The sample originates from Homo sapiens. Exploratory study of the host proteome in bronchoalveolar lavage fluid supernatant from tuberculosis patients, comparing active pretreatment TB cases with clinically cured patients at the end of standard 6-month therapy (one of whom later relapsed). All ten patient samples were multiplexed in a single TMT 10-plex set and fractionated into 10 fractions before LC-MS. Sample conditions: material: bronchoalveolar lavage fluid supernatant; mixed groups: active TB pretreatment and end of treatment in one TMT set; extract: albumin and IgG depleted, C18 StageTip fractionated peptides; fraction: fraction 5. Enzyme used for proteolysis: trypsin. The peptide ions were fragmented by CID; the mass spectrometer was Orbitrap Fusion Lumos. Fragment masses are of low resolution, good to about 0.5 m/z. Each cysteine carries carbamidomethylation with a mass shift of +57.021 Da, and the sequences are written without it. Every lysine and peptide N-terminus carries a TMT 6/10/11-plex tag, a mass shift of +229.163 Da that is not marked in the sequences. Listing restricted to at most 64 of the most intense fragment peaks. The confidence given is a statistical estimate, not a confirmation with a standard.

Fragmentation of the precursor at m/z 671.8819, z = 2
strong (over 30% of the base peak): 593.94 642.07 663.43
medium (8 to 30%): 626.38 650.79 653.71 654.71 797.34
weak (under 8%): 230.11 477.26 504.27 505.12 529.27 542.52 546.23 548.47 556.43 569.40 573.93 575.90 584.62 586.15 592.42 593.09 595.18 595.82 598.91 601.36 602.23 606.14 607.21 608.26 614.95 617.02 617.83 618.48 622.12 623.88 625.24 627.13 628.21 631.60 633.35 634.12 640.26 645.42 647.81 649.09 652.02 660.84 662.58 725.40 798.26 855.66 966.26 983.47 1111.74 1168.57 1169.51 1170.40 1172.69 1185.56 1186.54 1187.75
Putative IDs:
  CRPVLQQGR, probability 99%
Mods: only the fixed ones | Molecular formula: C53[13C]4H100N19[15N]O15S | Calculated monoisotopic mass: 1341.7502 Da | Error: -0.7 ppm | Source protein: Clathrin heavy chain 1 (CLTC, Q00610) | Location: 436-444 | Taxon: Homo sapiens | Residues the ladder does not order: P3-G8
Ion assignments:
* 477.26 = y8++
* 546.23 = b2
* 626.38 = b3-NH3
* 725.40 = b4-NH3
* 797.34 = y7
* 798.26 = y7 iso1
* 1168.57 = b8
* 1169.51 = b8 iso1